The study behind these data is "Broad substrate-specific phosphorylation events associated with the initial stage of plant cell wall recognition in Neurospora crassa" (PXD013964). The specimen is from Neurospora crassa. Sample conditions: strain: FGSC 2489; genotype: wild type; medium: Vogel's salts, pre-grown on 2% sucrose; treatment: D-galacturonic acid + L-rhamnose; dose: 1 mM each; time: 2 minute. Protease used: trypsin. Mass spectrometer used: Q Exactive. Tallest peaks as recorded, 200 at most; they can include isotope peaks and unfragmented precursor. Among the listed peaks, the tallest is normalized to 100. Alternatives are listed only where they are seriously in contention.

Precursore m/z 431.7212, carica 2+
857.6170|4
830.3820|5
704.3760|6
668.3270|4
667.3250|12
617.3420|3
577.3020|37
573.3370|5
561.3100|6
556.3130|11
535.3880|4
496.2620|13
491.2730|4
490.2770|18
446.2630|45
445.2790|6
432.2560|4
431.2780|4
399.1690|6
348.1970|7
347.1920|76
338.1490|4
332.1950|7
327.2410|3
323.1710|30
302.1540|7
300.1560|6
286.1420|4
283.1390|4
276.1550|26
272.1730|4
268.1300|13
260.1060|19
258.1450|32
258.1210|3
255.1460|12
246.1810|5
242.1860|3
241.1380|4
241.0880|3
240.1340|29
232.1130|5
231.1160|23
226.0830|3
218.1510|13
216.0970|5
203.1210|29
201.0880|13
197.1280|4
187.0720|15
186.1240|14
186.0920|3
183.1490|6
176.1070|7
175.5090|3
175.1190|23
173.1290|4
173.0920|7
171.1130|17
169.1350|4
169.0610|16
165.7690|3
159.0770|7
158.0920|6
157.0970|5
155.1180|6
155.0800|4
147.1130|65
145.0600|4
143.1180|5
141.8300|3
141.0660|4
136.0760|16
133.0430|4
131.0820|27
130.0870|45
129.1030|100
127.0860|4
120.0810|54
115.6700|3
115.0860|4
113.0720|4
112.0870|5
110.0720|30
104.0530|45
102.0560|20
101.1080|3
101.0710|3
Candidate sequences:
* EGVMVAEK [0.99]
PTMs: none | Elemental formula: C36H63N9O13S | Monoisotopic mass: 861.4266 Da | Precursor error: +1.4 ppm | Intensity explained: 48% | Cleavages seen: 6 of 7 | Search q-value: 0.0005 | From protein: Plectin/eS10 N-terminal domain-containing protein (NCU06743, F5HE85) | Species: Neurospora crassa
Labelled peaks:
101.1080  imm. K
102.0560  a1
104.0530  imm. M
129.1030  y1-H2O
130.0870  y1-NH3
147.1130  y1
159.0770  a2
169.0610  b2-H2O
187.0720  b2
258.1450  a3
268.1300  b3-H2O
276.1550  y2
286.1420  b3
300.1560  int. VAE
302.1540  int. MVA
347.1920  y3
348.1970  y3+i
399.1690  b4-H2O
446.2630  y4
577.3020  y5